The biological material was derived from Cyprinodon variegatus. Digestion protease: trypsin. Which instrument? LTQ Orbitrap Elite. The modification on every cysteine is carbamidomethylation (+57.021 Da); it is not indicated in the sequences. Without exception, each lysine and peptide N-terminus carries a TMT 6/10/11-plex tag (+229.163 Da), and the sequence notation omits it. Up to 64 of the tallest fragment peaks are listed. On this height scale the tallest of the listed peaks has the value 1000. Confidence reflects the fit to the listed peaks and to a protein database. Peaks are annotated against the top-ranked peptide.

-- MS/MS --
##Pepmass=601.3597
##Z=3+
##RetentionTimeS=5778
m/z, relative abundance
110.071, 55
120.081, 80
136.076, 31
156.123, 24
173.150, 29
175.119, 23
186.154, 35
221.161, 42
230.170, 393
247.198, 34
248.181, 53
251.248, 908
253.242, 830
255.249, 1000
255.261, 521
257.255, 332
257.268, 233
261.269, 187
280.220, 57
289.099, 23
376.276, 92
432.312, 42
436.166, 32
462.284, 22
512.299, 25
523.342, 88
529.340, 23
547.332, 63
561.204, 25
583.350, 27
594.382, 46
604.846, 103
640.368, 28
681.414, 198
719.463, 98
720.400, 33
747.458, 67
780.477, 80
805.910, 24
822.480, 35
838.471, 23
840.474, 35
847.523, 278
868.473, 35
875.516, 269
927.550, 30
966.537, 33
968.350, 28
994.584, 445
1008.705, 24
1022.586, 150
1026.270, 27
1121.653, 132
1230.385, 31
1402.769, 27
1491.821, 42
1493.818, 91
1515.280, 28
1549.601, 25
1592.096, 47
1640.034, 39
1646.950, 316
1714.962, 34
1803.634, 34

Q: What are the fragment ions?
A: 120.081 is imm F, 230.170 is tag ion, 376.276 is y1, 436.166 is CQF internal, 523.342 is y2, 594.382 is y3, 604.846 is b6^2+, 640.368 is b7^2+, 681.414 is y4, 719.463 is a2, 747.458 is b2, 780.477 is y5, 847.523 is a3, 875.516 is b3, 927.550 is y6, 994.584 is a4, 1022.586 is b4, 1121.653 is b5

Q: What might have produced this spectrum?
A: KCQFVSAFK
Probability: 99%
Alternative assignments: none in contention

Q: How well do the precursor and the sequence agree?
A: That is an error of +2.4 ppm, since the calculated m/z is 601.3582.